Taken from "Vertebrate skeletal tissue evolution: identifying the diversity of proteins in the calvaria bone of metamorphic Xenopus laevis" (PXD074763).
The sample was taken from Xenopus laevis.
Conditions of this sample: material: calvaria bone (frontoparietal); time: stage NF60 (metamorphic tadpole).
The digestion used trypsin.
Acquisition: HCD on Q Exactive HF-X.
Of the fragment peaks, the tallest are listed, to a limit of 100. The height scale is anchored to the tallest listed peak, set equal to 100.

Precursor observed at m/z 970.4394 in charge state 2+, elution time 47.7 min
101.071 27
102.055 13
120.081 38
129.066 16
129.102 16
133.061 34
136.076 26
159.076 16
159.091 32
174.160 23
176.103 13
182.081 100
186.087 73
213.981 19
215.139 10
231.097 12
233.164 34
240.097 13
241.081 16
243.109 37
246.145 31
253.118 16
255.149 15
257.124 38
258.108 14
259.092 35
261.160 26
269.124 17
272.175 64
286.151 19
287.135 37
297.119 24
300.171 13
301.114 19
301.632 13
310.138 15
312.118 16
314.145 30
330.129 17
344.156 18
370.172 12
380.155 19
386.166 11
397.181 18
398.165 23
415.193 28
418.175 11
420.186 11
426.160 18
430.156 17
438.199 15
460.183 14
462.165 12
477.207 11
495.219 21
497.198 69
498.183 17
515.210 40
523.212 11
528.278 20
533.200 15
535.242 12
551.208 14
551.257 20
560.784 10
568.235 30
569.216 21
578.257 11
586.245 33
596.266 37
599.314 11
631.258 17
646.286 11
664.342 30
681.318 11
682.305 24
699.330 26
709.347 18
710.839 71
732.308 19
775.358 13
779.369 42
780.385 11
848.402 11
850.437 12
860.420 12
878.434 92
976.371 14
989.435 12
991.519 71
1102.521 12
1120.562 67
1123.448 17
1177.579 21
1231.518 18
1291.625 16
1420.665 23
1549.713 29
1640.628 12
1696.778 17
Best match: EEANAALDSC[Carbamidomethyl]VALTGQGAY, secure, 99%
Formula: C80H126N22O32S | Bonds covered: 13 of 18 | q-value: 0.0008 | Specificity: one end was not made by the enzyme | Order taken from the database: N4-A5, D8-V11
Peak labels: immonium Q at 101.071; a(1) at 102.055; immonium Y at 136.076; y(1) at 182.081; a(2) at 231.097; b(2)-H2O at 241.081; internal GQG at 243.109; y(2) at 253.118; internal ANA at 257.124; b(2) at 259.092; internal TGQ-H2O at 269.124; internal TGQ at 287.135; y(3) at 310.138; b(3)-H2O at 312.118; internal GQGA at 314.145; b(3) at 330.129; internal TGQG at 344.156; internal EANA at 386.166; internal SC[Carbamidomethyl]VA at 418.175; y(4)-H2O at 420.186; b(4)-H2O at 426.160; y(4) at 438.199; internal DSC[Carbamidomethyl]V at 462.165; y(5) at 495.219; b(5)-H2O at 497.198; b(5)-NH3 at 498.183; b(5) at 515.210; b(6)-H2O at 568.235; b(6)-NH3 at 569.216; y(6)-H2O at 578.257; b(6) at 586.245; y(6) at 596.266; b(7)-H2O at 681.318; b(7)-NH3 at 682.305; b(7) at 699.330; y(7) at 709.347; y(8) at 780.385; b(12) at 1231.518